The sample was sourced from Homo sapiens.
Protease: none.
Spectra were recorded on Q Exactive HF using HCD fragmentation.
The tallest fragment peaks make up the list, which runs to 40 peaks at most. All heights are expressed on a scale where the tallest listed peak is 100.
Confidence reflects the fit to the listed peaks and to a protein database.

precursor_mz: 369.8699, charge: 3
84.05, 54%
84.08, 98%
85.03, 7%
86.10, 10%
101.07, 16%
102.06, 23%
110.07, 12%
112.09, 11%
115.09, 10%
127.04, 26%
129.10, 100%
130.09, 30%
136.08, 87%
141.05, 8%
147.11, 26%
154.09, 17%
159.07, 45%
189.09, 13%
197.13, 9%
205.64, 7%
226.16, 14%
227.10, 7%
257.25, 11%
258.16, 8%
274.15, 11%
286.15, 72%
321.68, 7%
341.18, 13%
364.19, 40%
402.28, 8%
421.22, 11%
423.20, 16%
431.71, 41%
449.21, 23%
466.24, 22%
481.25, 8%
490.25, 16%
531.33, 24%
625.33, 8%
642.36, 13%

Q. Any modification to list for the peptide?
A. None.

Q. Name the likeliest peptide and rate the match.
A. REYQERVK (confident)

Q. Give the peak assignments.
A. 84.05: immonium E-H2O, 84.08: immonium K-NH3, 101.07: immonium Q, 102.06: immonium E, 112.09: immonium R-NH3, 129.10: y1-H2O, 130.09: y1-NH3, 136.08: immonium Y, 147.11: y1, 258.16: a2, 286.15: b2, 321.68: y5-NH3++, 364.19: prec-NH3+++, 402.28: y3, 421.22: a3, 423.20: b6-NH3++, 431.71: b6++, 449.21: b3, 481.25: b7++, 531.33: y4, 642.36: y5-NH3